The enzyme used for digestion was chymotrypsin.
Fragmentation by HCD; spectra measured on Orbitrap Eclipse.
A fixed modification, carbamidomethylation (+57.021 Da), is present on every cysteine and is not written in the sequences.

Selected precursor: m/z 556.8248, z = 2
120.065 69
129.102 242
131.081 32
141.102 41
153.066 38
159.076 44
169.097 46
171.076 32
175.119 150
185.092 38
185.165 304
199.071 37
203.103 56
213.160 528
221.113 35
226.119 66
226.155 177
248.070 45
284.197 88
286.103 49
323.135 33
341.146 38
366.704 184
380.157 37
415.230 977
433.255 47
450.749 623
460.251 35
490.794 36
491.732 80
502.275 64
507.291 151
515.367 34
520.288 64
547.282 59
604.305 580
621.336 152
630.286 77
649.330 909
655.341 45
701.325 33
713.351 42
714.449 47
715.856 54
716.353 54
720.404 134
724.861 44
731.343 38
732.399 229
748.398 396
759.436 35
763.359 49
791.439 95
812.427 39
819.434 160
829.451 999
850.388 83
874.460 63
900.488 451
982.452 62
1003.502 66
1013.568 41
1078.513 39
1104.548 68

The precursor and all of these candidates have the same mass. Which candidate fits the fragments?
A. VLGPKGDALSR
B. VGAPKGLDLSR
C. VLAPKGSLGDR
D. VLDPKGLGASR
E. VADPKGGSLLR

Select C (VLAPKGSLGDR). Matched b and y ions per candidate: 6 for A, 3 for B, 14 for C, 6 for D and 3 for E.

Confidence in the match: confident, 99%
Assigned peaks:
* 141.102 = internal-AP-CO
* 169.097 = internal-AP
* 175.119 = y1
* 185.165 = a2
* 213.160 = b2
* 226.155 = internal-PK
* 284.197 = b3
* 366.704 = y7++
* 415.230 = y8++
* 450.749 = y9++
* 460.251 = y4
* 507.291 = y10++
* 547.282 = y5
* 604.305 = y6
* 732.399 = y7
* 812.427 = y8-NH3
* 829.451 = y8
* 900.488 = y9
* 1013.568 = y10